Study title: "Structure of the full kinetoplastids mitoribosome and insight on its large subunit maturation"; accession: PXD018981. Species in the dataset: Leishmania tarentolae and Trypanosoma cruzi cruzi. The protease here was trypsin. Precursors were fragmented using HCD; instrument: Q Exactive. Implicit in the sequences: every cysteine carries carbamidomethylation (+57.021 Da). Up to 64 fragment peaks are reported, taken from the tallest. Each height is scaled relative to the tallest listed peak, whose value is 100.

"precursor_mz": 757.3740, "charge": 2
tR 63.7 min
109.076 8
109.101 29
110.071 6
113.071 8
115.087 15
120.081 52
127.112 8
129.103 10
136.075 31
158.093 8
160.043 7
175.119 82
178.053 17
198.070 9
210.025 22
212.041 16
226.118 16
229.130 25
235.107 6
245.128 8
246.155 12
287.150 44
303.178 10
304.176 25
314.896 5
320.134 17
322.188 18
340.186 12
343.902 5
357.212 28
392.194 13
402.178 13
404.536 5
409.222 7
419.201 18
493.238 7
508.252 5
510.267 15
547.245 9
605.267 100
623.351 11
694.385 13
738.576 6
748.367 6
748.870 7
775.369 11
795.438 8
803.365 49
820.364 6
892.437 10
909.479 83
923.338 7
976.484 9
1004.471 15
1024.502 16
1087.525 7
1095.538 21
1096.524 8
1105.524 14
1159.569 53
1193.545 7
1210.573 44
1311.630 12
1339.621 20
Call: FRDADNTAITYAR
How sure: firm
Close rivals: n/a
PTMs: none; Calculated monoisotopic mass: 1512.7321 Da; Mass error: +0.9 ppm; Bonds covered: 11 of 12; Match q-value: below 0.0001; From protein: Ribosomal protein S6 (LtaPh_3404400, A0A640KX95); Location: 51-63; Order not fixed by the main ion series: F1-R2
Peak annotations:
y1 175.119
y2 246.155
y3 409.222
y4 510.267
y5 623.351
y6 694.385
y7 795.438
y8 909.479
y9 1024.502
y10 1095.538
y11 1210.573
b2 304.176
b3 419.201
b5 605.267
b7 820.364
b9 1004.471
b10 1105.524
b12 1339.621
y1-NH3 158.093
y2-NH3 229.130
y3-NH3 392.194
y4-NH3 493.238
y8-NH3 892.437
y11-NH3 1193.545
b2-NH3 287.150
b3-NH3 402.178
b10-H2O 1087.525
a9 976.484
a12 1311.630
prec-H2O²⁺ 748.367
prec-NH3²⁺ 748.870
internal-YA 235.107
Imm-F 120.081
Imm-Y 136.075